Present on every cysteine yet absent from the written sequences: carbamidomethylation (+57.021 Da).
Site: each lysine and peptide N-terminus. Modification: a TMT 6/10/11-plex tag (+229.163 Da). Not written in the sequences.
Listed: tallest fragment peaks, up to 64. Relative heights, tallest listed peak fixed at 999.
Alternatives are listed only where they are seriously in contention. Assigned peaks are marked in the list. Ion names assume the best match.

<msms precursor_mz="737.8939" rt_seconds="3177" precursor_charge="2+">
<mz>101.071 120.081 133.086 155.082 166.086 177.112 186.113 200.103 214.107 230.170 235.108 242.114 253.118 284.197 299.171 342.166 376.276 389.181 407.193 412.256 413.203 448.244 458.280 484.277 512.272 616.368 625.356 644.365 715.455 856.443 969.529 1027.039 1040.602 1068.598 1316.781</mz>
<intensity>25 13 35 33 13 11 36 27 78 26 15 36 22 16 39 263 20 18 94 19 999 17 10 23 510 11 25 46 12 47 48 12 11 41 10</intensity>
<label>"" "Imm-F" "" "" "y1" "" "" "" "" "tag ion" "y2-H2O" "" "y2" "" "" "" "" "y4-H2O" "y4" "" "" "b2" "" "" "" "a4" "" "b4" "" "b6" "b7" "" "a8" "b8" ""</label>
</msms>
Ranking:
  MSPVPDLVPGSF (90%)
Calculated mass: 1473.7740 Da; Precursor mass error: -0.5 ppm; Backbone bonds with an ion: 7 of 11; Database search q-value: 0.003; Observed mass: 1473.773 Da; Cleavage: one end was not made by the enzyme; Residues whose order the peaks leave open: M1-S2, P3-V4, P5-D6, P9-G10

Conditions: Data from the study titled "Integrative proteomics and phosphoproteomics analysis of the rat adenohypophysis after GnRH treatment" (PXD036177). Organism of origin: Rattus norvegicus. Sample details: material: adenohypophysis; multiplexed conditions: negative control and GnRH (gonadorelin) treated. Peptides were generated by digestion with trypsin. Measured on Q Exactive HF (HCD).